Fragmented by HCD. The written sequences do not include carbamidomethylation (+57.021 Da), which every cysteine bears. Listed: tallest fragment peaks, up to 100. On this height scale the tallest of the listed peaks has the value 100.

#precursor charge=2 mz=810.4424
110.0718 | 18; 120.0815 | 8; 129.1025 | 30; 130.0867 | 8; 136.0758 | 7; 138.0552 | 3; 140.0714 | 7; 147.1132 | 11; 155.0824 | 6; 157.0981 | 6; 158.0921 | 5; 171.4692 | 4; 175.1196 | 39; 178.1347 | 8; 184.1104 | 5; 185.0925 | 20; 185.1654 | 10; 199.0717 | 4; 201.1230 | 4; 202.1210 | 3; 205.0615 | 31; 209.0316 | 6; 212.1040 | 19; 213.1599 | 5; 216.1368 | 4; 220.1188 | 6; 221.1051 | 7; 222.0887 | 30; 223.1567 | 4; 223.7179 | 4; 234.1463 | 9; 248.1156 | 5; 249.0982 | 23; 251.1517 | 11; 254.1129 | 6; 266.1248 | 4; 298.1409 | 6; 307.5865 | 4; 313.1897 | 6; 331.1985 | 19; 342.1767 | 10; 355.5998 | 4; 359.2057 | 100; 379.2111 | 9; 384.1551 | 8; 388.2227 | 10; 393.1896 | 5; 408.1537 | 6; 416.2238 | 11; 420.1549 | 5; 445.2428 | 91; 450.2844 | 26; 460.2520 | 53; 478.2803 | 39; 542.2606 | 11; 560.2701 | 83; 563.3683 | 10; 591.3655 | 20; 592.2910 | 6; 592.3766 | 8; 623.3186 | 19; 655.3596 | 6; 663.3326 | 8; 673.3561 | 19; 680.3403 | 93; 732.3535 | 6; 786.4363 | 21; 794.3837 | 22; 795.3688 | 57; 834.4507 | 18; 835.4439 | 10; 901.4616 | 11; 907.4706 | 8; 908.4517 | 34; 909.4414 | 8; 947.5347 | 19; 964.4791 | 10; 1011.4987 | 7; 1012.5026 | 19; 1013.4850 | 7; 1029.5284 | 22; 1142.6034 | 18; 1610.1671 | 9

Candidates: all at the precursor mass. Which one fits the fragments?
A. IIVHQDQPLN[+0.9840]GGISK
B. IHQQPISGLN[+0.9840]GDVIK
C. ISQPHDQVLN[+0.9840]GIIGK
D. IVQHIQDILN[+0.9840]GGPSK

D
b and y ions that find a matching peak: 6 for A, 3 for B, 2 for C and 16 for D.

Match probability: 99%
Peak annotations: [(445.2428, "y5"), (560.2701, "y6"), (478.2803, "b4"), (129.1025, "y1-H2O"), (450.2844, "a4"), (1029.5284, "y10"), (786.4363, "y8"), (591.3655, "b5"), (1012.5026, "y10-NH3"), (947.5347, "b8"), (673.3561, "y7"), (331.1985, "y3"), (212.1040, "int(GGP)"), (834.4507, "b7"), (110.0718, "imm H"), (1142.6034, "y11"), (542.2606, "y6-H2O"), (147.1132, "y1"), (901.4616, "y9"), (388.2227, "y4"), (185.1654, "a2"), (563.3683, "a5"), (379.2111, "int(QHI)"), (234.1463, "y2"), (130.0867, "y1-NH3"), (313.1897, "y3-H2O"), (213.1599, "b2"), (216.1368, "y2-H2O")]